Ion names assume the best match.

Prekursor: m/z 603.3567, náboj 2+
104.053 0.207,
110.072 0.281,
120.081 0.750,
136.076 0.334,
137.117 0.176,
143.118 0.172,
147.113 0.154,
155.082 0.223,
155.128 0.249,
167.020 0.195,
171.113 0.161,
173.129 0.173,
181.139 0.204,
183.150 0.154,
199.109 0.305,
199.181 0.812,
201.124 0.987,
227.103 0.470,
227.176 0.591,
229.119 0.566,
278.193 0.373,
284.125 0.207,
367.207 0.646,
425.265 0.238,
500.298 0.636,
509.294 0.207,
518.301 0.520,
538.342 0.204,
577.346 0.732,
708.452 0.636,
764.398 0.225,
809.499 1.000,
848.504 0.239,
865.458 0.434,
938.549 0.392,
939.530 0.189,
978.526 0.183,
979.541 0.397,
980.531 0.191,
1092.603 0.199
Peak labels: 181.139 = y(1)+, 278.193 = y(2)+, 425.265 = y(3)+, 538.342 = y(4)+, 708.452 = y(6)+, 809.499 = y(7)+, 938.549 = y(8)+, 518.301 = y(9)++, 1092.603 = y(10)+, 171.113 = b(2)+, 509.294 = y(9)-H2O++, 143.118 = a(2)+, 284.125 = int GPE, 120.081 = immonium F
Hits:
1) LGPETGLLFPR[Label:13C(6)] - 99%
Modifications: a heavy SILAC label on R11
Matched intensity: 35%
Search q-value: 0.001
Organism: Homo sapiens
Residues the ladder does not order: G6-L7

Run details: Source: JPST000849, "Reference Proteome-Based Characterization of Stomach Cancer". Sample species: Homo sapiens. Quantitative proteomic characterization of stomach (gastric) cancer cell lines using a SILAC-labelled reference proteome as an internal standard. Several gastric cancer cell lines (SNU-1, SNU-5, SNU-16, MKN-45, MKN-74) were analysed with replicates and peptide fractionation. The proteins had been digested by trypsin. Fragmentation by HCD; spectra measured on Q Exactive.